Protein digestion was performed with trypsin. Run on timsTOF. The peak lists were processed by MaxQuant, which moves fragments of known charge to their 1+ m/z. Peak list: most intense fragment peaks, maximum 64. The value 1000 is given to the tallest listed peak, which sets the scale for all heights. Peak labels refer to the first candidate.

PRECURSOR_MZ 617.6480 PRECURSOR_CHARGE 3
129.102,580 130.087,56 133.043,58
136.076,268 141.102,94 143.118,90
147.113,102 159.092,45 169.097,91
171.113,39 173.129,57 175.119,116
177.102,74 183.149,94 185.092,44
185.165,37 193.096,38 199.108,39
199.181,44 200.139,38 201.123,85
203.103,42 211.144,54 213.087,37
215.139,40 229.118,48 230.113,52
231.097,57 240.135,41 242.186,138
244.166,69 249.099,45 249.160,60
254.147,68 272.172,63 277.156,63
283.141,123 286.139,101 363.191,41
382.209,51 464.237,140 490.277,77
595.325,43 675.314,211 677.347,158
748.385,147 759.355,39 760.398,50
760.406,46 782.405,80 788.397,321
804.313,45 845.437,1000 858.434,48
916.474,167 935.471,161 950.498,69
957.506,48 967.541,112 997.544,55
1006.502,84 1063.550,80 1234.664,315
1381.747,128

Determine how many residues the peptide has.
The peptide has 17 residues.

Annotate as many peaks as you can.
845.44 y_8, 129.10 y_1-18, 788.40 b_7, 675.31 b_6, 916.47 y_9, 935.47 b_8, 677.35 y_6, 748.39 y_7, 464.24 y_4, 242.19 b_2, 283.14 int. PAN, 147.11 y_1, 141.10 b_3-18(2+), 169.10 int. AP, 143.12 int. LG-28, 201.12 int. VT, 1006.50 b_9, 1063.55 y_10, 133.04 Imm-C(cam), 173.13 int. VT-28, 130.09 y_1-17, 382.21 int. PANV, 760.41 a_7, 240.14 int. APA, 363.19 y_3, 171.11 int. LG

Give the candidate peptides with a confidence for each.
KLGESC[Carbamidomethyl]IFAPANVTSEK
Confidence: high, 99%

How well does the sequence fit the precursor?
We calculate m/z 617.6487, so the error is -1.2 ppm.

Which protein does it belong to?
3-hydroxyacyl-CoA dehydrogenase type-2 (Hsd17b10, O08756), residues 53 to 69.